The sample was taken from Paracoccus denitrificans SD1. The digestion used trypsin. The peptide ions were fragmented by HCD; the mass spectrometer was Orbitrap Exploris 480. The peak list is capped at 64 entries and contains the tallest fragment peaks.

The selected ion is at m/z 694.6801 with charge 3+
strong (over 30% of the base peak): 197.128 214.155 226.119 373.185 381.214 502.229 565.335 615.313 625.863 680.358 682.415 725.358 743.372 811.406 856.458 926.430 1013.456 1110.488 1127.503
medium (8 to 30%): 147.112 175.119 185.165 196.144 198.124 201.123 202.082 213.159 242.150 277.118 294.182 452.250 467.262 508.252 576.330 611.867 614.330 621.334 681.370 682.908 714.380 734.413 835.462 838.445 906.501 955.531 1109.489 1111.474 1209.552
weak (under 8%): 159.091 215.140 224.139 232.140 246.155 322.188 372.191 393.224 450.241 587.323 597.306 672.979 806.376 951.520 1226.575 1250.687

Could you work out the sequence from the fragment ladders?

Precursor: m/z 694.6801; charge: 3+; neutral mass: 2081.018 Da.

y ions: C-terminus first, starting mass water plus a proton (19.018):
y1 147.112: +128.094 = K
y2 294.182: +147.070 = F
y3 381.214: +87.032 = S
y4 452.250: +71.036 = A
y5 565.335: +113.085 = L/I
y6 680.358: +115.023 = D
y7 811.406: +131.048 = M
y8 926.430: +115.024 = D
y9 1013.456: +87.026 = S
y10 1127.503: +114.047 = N
y11 1226.575: +99.072 = V
Beyond the last y ion, up to the whole peptide (MH+): 855.45 = a gap, not read here

b series, read from the N-terminus, starting from a proton (1.007):
b2 242.150: +241.143 = possibly L/I + Q (order not shown)
b4 467.262: +225.112 = possibly P + Q (order not shown)
b5 614.330: +147.068 = F
b6 743.372: +129.042 = E
b7 856.458: +113.086 = L/I
b8 955.531: +99.073 = V

Reading, N- to C-terminus: <241.143><225.112>FELVNSDMDLASFK (unresolved stretches are given as masses). Any L could be I.

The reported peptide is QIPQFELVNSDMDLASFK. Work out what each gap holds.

- QI: calculated 241.143, observed 241.143
- PQ: calculated 225.111, observed 225.112
The whole peptide comes to 2081.014 Da, against 2081.018 measured.

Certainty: high
Labelled peaks: int PQFE 502.23; y10 1127.50; a2 214.16; int PQ 226.12; b6 743.37; y8 926.43; y9 1013.46; int PQFEL 615.31; y7 811.41; y6 680.36; y10-NH3 1110.49; b7 856.46; y5 565.34; y3 381.21; int PQF 373.19; b6-H2O 725.36; y4 452.25; b2 242.15; y2 294.18; int PQFELV 714.38; b7-H2O 838.45; int NS 202.08; b4 467.26; b5 614.33; y10-H2O 1109.49; int FE 277.12; b8 955.53; int LV-CO 185.17; y1 147.11; int PQ-CO 198.12; y11-NH3 1209.55; int LV 213.16; b5-NH3 597.31; y11 1226.58; b2-H2O 224.14
Likely interfering peptide: KAERPVIVSGGGVIYSGAEATLLDFAR [z=4] - y1 175.12; y2 246.16; y3 393.22; y4 508.25; y5 621.33; y8 906.50